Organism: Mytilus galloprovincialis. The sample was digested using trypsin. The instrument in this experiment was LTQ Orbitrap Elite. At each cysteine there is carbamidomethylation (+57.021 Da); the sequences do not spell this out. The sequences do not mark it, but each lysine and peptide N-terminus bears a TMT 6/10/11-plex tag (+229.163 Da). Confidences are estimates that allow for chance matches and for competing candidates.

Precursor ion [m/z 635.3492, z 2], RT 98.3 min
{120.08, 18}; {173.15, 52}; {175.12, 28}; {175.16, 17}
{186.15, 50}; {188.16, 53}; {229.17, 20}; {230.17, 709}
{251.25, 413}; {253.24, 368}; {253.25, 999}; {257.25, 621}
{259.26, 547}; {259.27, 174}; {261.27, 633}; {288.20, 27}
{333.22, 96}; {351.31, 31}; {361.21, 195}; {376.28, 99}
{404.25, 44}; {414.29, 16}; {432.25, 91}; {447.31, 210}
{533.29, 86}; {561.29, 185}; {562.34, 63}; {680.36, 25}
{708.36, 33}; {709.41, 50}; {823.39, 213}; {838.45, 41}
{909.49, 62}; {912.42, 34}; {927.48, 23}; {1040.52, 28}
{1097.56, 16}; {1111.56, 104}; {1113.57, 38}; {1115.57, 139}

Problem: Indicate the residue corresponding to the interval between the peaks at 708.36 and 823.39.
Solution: Peak-to-peak difference 115.03; matches aspartate (D), residue mass 115.03.

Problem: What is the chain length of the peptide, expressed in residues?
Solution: Number of residues: 7.

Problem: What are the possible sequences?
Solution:
1. MAEFDAK (secure)

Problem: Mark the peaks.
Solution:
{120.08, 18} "F immonium"; {173.15, 52} "?"; {175.12, 28} "?"; {175.16, 17} "?"
{186.15, 50} "?"; {188.16, 53} "?"; {229.17, 20} "?"; {230.17, 709} "tag ion"
{251.25, 413} "?"; {253.24, 368} "?"; {253.25, 999} "?"; {257.25, 621} "?"
{259.26, 547} "?"; {259.27, 174} "?"; {261.27, 633} "?"; {288.20, 27} "?"
{333.22, 96} "a1"; {351.31, 31} "?"; {361.21, 195} "b1"; {376.28, 99} "y1"
{404.25, 44} "a2"; {414.29, 16} "?"; {432.25, 91} "b2"; {447.31, 210} "y2"
{533.29, 86} "a3"; {561.29, 185} "b3"; {562.34, 63} "y3"; {680.36, 25} "a4"
{708.36, 33} "b4"; {709.41, 50} "y4"; {823.39, 213} "b5"; {838.45, 41} "y5"
{909.49, 62} "y6"; {912.42, 34} "?"; {927.48, 23} "?"; {1040.52, 28} "?"
{1097.56, 16} "?"; {1111.56, 104} "?"; {1113.57, 38} "?"; {1115.57, 139} "?"

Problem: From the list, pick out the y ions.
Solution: y1, y2, y3, y4, y5 and y6.

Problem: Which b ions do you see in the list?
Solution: b1, b2, b3, b4 and b5.

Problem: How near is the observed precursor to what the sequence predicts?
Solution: Calculated m/z: 635.3493; error: -0.2 ppm.